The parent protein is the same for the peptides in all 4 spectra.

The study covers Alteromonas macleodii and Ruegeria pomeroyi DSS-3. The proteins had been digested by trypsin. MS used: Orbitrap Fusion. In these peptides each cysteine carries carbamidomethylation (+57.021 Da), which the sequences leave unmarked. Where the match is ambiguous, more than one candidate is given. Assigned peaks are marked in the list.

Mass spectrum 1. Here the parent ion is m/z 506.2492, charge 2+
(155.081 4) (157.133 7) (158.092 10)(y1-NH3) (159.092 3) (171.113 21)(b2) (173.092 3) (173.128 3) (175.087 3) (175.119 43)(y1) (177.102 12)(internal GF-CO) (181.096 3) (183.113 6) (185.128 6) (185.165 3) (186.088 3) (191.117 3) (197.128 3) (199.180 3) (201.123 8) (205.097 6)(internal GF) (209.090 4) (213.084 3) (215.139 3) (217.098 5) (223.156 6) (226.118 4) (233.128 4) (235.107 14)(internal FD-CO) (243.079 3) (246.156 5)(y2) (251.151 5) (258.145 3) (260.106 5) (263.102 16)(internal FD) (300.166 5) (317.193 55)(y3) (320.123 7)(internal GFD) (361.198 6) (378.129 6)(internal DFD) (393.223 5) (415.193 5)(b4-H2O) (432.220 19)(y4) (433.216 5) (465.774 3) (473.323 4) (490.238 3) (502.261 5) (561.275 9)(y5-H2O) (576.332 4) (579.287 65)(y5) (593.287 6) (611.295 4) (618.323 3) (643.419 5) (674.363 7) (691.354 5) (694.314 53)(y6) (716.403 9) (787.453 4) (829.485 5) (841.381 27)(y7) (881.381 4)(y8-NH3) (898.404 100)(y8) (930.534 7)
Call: IGFDFDAAR (confidence 99%)

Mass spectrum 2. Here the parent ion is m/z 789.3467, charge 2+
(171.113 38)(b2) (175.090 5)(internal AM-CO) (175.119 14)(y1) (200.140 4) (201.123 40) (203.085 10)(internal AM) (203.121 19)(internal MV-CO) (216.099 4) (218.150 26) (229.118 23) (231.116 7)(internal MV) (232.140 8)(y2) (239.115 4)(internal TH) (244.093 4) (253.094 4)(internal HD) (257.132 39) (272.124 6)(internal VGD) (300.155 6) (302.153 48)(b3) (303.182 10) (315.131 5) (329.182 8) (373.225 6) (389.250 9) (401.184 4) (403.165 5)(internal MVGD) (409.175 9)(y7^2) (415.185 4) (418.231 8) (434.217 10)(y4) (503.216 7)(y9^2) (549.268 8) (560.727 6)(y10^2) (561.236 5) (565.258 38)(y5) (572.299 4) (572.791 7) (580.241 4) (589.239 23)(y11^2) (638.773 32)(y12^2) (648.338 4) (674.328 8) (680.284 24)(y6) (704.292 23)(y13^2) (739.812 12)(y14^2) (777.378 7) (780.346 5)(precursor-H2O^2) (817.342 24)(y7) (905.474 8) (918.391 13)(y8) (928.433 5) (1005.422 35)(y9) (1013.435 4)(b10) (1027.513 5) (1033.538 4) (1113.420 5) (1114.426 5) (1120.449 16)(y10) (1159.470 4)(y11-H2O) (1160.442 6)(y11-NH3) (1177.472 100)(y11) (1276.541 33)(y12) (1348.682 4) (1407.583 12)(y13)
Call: VAMVGDSTHDMMAGR (confidence 99%)
Likely co-fragmented peptide: DIADQQKEVMAEAK (2+), giving y2 218.150, b2 229.118, b3 300.155, b4 415.185, y4 418.231, y5 549.268, y6 648.338, y7 777.378, y8 905.474, b8 928.433, y9 1033.538

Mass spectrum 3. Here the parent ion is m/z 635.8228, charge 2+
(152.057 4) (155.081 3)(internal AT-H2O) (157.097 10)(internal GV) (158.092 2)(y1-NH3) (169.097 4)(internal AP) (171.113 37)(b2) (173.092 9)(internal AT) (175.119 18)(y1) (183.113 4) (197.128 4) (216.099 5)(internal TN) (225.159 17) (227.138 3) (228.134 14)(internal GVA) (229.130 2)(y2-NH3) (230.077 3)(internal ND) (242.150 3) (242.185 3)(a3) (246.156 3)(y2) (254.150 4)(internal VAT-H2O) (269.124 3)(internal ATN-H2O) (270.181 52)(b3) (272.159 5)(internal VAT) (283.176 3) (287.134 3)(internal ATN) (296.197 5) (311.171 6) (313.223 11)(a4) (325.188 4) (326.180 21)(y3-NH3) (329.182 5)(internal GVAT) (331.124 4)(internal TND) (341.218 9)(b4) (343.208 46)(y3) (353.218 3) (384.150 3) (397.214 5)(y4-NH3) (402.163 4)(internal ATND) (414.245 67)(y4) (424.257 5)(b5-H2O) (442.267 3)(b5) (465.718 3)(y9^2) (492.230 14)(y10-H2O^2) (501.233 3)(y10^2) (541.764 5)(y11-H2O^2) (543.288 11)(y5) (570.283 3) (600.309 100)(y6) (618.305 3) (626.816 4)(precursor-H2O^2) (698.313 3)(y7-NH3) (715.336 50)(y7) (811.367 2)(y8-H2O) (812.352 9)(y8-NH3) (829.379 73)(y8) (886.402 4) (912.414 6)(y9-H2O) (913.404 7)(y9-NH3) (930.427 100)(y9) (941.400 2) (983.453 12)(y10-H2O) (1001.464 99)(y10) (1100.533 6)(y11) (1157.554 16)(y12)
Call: LGVATNDGEAPAR (confidence 99%)

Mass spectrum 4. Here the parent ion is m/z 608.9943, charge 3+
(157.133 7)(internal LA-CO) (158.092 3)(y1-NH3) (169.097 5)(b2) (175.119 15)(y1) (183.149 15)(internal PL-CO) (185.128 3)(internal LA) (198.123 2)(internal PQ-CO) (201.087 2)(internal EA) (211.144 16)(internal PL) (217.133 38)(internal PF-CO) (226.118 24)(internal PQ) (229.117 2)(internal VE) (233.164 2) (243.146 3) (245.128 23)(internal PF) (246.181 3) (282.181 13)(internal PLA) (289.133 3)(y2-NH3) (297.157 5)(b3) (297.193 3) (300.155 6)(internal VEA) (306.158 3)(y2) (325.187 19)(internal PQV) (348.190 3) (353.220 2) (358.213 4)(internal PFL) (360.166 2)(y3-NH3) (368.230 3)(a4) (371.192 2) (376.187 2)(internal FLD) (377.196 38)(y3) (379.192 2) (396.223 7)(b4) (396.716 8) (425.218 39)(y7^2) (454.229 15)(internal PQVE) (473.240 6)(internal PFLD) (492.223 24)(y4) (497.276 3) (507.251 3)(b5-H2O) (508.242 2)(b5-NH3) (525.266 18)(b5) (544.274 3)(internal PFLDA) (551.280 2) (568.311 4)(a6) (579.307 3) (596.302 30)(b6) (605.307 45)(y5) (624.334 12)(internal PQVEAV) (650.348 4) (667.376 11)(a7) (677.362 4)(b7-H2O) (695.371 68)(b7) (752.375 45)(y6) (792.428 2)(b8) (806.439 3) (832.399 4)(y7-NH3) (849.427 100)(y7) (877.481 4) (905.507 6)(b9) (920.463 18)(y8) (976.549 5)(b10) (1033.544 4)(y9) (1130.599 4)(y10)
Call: APQVEAVPLAPFLDAMR (confidence 99%)

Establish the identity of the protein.
phosphoglycolate phosphatase (SPO2751, Q5LPU8, Ruegeria pomeroyi).

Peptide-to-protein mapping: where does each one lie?
IGFDFDAAR (47-55), APQVEAVPLAPFLDAMR (97-113), LGVATNDGEAPAR (119-131), VAMVGDSTHDMMAGR (176-190).

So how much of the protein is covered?
Of the 229 residues in the protein, the peptides cover 54, or 24%.